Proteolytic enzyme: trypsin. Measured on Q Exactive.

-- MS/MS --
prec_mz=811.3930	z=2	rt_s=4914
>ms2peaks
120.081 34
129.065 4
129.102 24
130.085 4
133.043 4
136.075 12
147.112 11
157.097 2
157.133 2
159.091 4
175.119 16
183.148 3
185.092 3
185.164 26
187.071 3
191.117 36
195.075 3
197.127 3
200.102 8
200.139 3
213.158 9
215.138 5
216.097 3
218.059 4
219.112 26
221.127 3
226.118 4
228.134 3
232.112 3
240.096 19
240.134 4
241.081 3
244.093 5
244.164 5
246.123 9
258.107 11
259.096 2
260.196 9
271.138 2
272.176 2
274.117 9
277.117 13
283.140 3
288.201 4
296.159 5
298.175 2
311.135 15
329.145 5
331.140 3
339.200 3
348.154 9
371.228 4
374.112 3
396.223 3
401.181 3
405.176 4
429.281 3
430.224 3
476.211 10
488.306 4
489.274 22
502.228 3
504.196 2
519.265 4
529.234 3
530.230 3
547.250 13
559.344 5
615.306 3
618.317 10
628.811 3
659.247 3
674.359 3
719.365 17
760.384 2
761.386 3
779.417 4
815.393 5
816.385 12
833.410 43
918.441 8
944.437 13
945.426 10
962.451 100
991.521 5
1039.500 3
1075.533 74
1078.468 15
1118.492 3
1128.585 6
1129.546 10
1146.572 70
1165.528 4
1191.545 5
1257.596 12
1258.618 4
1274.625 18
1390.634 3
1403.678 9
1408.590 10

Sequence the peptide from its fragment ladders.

Precursor m/z 811.3930, charge 2+, neutral mass 1620.771 Da.

Start at 19.018 (water plus a proton) and follow the y series from the C-terminus:
y1 175.119: +156.101 = R
y2 288.201: +113.082 = L/I
y4 489.274: +201.073 = possibly N + S
y5 618.317: +129.043 = E
y6 719.365: +101.048 = T
y7 833.410: +114.045 = N
y8 962.451: +129.041 = E
y9 1075.533: +113.082 = L/I
y10 1146.572: +71.039 = A
y11 1274.625: +128.053 = Q
y12 1403.678: +129.053 = E
Between the last y ion and the whole peptide (MH+): 218.10 = possibly A + F

b fragments, read from the N-terminus, starting with one proton (1.007):
b2 219.112: +218.105 = possibly A + F
b3 348.154: +129.042 = E
b4 476.211: +128.057 = Q
b5 547.250: +71.039 = A

What the steps support is <gap 218.105>EQALENTE<gap 201.073>LR; they leave the rest open. L is written for L/I.

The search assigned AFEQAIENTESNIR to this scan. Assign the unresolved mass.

218.105 Da is AF, whose residues add up to 218.106.
201.073 Da is SN, whose residues add up to 201.075.
Calculated mass 1620.774 Da; observed 1620.771 Da.

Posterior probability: 0.99
Identified fragments: imm F 120.081; y1 175.119; a2 191.117; internal-QA 200.102; internal-NI-CO 200.139; internal-NT 216.097; b2 219.112; internal-NI 228.134; internal-EQ-H2O 240.096; internal-EN 244.093; internal-EQ 258.107; internal-FE 277.117; y2 288.201; internal-EQA-H2O 311.135; internal-EQA 329.145; b3 348.154; internal-FEQ 405.176; b4 476.211; y4 489.274; b5-H2O 529.234; b5 547.250; y5 618.317; y11-H2O++ 628.811; y6 719.365; y7-H2O 815.393; y7-NH3 816.385; y7 833.410; y8-H2O 944.437; y8-NH3 945.426; y8 962.451; y9 1075.533; y10-NH3 1129.546; y10 1146.572; y11-NH3 1257.596; y11 1274.625; y12 1403.678